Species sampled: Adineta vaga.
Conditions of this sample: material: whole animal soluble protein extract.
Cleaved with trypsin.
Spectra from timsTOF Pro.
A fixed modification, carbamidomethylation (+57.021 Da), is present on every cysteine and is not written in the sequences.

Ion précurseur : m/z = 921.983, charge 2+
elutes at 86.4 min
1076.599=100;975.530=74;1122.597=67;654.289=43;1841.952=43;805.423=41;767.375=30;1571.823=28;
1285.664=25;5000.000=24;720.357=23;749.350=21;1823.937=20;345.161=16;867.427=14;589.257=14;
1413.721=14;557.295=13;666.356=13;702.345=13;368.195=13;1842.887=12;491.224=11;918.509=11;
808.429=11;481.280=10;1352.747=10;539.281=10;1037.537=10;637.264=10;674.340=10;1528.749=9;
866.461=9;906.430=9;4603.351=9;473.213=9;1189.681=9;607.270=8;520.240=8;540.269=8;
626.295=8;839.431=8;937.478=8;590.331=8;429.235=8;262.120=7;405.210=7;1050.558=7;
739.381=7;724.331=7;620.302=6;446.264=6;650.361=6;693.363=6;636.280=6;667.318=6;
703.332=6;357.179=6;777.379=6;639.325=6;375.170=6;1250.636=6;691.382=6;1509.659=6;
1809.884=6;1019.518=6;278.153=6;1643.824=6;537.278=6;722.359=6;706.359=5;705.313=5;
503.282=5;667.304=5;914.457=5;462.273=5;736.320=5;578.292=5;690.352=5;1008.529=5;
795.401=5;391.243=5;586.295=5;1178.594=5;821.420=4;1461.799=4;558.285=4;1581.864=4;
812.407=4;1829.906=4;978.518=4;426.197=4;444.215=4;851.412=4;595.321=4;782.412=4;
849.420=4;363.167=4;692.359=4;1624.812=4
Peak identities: 503.282 (y4), 666.356 (y5), 866.461 (y7), 1076.599 (y9), 1189.681 (y10), 1352.747 (y11), 1581.864 (y13), 262.120 (b2), 363.167 (b3), 491.224 (b4), 654.289 (b5), 767.375 (b6), 481.280 (y8-H2O^2), 345.161 (b3-H2O), 473.213 (b4-H2O), 636.280 (b5-H2O), 637.264 (b5-NH3), 626.295 (a5), 739.381 (a6), 357.179 (int(DLQ)), 520.240 (int(YDLQ))
Match: NFTQYIPLSLYDLQK [0.99]
Molecular formula: C87H131N19O25
Backbone bonds with an ion: 8 of 14
Observed mass: 1841.951 Da
Residues whose order the peaks leave open: N1-F2, P7-L8, S9-L10, D12-K15